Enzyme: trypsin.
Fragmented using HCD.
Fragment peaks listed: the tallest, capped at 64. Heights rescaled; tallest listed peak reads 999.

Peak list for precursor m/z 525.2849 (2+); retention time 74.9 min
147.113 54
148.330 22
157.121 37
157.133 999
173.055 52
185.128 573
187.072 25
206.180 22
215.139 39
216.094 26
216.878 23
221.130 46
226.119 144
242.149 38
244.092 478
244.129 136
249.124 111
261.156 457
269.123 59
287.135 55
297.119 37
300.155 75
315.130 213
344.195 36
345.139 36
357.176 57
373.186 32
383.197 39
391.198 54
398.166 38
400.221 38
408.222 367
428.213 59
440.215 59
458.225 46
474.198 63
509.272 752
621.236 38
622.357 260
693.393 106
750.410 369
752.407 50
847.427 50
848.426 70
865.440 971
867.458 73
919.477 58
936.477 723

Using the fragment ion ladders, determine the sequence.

With a charge of 2+, the precursor at m/z 525.2849 amounts to 1048.555 Da as a neutral molecule.

y ions: C-terminus first, starting mass water plus a proton (19.018):
y1 147.113: +128.095 = K
y2 261.156: +114.043 = N
y3 408.222: +147.066 = F
y4 509.272: +101.050 = T
y5 622.357: +113.085 = L/I
y6 693.393: +71.036 = A
y7 750.410: +57.017 = G
y8 865.440: +115.030 = D
y9 936.477: +71.037 = A
What is left from the last y ion to MH+: 113.09 = L/I

Reading from the N-terminal end, the b series starts at a proton (1.007):
b2 185.128: +184.121 = perhaps A + L/I (order unknown)
b3 300.155: +115.027 = D
b4 357.176: +57.021 = G
b5 428.213: +71.037 = A

Matched peptide: IADGAITFNK. Calculated mass: 1048.555 Da. These steps cannot tell L from I.

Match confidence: 0.99
Peaks accounted for:
  147.113 y1
  157.133 a2
  173.055 internal DG
  185.128 b2
  187.072 internal AD
  215.139 internal IT
  221.130 internal TF-CO
  242.149 internal GAI
  244.092 internal ADG
  244.129 y2-NH3
  249.124 internal TF
  261.156 y2
  300.155 b3
  315.130 internal ADGA
  357.176 b4
  391.198 y3-NH3
  400.221 a5
  408.222 y3
  428.213 b5
  509.272 y4
  622.357 y5
  693.393 y6
  750.410 y7
  847.427 y8-H2O
  865.440 y8
  936.477 y9